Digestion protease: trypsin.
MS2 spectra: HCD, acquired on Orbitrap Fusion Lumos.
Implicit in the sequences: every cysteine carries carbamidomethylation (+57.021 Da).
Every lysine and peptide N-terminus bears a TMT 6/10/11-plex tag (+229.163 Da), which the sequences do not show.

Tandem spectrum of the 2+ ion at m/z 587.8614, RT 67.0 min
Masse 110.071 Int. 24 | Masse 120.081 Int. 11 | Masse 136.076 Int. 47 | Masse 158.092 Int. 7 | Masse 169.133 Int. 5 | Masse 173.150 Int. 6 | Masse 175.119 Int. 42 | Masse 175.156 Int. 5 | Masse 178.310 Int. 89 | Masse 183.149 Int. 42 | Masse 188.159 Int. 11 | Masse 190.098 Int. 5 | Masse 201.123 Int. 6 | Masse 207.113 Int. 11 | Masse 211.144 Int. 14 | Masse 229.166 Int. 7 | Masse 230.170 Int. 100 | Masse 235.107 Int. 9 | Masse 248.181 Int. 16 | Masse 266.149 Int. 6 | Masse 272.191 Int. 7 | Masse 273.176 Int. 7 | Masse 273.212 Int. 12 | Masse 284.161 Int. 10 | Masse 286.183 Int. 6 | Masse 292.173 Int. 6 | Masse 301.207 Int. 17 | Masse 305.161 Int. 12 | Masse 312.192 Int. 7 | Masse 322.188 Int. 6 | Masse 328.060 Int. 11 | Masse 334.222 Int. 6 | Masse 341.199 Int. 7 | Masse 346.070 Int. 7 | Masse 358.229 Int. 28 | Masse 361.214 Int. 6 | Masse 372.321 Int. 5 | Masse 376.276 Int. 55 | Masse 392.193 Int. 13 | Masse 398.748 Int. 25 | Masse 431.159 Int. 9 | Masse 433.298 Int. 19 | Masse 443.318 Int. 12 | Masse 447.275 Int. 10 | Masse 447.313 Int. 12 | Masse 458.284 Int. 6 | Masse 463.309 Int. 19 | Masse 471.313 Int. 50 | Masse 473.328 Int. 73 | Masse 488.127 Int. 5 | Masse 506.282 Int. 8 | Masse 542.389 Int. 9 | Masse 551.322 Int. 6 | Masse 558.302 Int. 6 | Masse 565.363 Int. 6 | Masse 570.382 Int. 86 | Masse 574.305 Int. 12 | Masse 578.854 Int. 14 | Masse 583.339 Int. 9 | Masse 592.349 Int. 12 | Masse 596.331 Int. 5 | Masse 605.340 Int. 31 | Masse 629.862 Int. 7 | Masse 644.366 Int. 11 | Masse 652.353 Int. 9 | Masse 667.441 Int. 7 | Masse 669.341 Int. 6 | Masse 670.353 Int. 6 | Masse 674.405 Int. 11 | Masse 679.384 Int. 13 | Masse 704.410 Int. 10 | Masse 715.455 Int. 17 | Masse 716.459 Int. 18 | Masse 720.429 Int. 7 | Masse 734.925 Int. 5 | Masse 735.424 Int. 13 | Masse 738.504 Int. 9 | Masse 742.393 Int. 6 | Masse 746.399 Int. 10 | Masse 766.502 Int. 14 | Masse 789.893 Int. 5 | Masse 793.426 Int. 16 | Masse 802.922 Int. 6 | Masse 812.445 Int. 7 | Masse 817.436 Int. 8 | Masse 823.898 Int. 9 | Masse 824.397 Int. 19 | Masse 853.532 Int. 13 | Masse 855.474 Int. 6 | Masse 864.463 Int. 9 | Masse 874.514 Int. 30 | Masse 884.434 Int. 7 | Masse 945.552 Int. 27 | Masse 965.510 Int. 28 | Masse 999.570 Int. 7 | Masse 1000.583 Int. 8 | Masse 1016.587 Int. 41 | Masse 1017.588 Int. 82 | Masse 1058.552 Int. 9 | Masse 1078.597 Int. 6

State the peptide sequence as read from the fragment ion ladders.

Since the precursor at m/z 587.8614 has charge 2+, its neutral mass is 1173.708 Da.

The y series is read from the C-terminus and starts from water plus a proton (19.018):
y1 175.119: +156.101 = R
y2 322.188: +147.069 = F
y? 605.340: +283.152 = a gap (could be P + W, in either order)
y? 704.410: +99.070 = V
y? 874.514: +170.104 = a gap (could be A + V, or G + L/I, in either order)
Final y -> MH+: 300.20 = A with the terminal +229.16

From the N-terminus, the b series, with one proton (1.007) as its origin:
b1 301.207: +300.200 = A with the terminal +229.16
b2 358.229: +57.022 = G
b3 471.313: +113.084 = L/I
b4 570.382: +99.069 = V
b5 667.441: +97.059 = P
b6 766.502: +99.061 = V
b7 853.532: +87.030 = S
Gap between the last b ion and the whole peptide (MH+, less water): 303.17 = a gap (could be F + R, in either order)

AGIVPVSFR, calculated mass 1173.707 Da, is the peptide that was matched. The mass differences alone cannot distinguish L from I.

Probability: 98%
Fragment ions: 120.081 [Imm-F]; 158.092 [y1-NH3]; 175.119 [y1]; 230.170 [whole tag]; 266.149 [int. PVS-H2O]; 273.212 [a1]; 284.161 [int. PVS]; 301.207 [b1]; 305.161 [y2-NH3]; 322.188 [y2]; 358.229 [b2]; 392.193 [y3-NH3]; 443.318 [a3]; 471.313 [b3]; 542.389 [a4]; 570.382 [b4]; 578.854 [precursor-H2O++]; 605.340 [y5]; 667.441 [b5]; 704.410 [y6]; 738.504 [a6]; 766.502 [b6]; 853.532 [b7]; 874.514 [y8]